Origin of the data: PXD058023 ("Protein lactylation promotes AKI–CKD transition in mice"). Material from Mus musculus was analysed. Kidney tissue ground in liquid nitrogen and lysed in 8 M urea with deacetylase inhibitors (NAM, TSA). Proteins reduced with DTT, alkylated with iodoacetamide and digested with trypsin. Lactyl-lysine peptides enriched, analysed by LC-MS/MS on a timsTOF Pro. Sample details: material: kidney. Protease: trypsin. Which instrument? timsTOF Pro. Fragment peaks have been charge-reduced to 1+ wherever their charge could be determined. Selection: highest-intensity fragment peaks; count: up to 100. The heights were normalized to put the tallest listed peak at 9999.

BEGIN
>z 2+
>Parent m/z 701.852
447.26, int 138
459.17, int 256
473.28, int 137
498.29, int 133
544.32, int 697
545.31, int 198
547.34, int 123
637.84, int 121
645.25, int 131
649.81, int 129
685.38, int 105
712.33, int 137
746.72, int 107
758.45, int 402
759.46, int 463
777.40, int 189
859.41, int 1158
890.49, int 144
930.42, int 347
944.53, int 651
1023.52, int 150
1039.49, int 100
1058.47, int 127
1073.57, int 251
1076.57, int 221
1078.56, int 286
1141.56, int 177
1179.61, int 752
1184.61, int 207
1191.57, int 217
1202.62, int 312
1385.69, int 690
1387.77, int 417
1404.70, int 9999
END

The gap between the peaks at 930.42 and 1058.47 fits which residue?
The interval measures 128.05 and matches glutamine (Q), residue mass 128.06.

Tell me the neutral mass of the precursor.
The expression (m/z − 1.00728) × 2 evaluates to 1401.689 Da.

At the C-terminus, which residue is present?
It is arginine (R).

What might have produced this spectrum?
AEEEWK[hydroxyisobutyryl]AQVAR
Conf.: highly likely, 90%
Alternatives: none in contention

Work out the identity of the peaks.
b4 = 459.17, y4 = 473.28, y5 = 544.32, b5 = 645.25, y6 = 758.45, b7 = 930.42, y7 = 944.53, b8 = 1058.47, y8 = 1073.57, y9-H2O = 1184.61, y9 = 1202.62

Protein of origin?
Nuclear mitotic apparatus protein 1 (Numa1, E9Q7G0), residues 1201 to 1211.

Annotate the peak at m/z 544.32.
m/z 544.32 is labelled y5, which refers to the last 5 residues (AQVAR), charge 1+.

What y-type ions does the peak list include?
y4, y5, y6, y7, y8 and y9.

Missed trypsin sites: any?
None.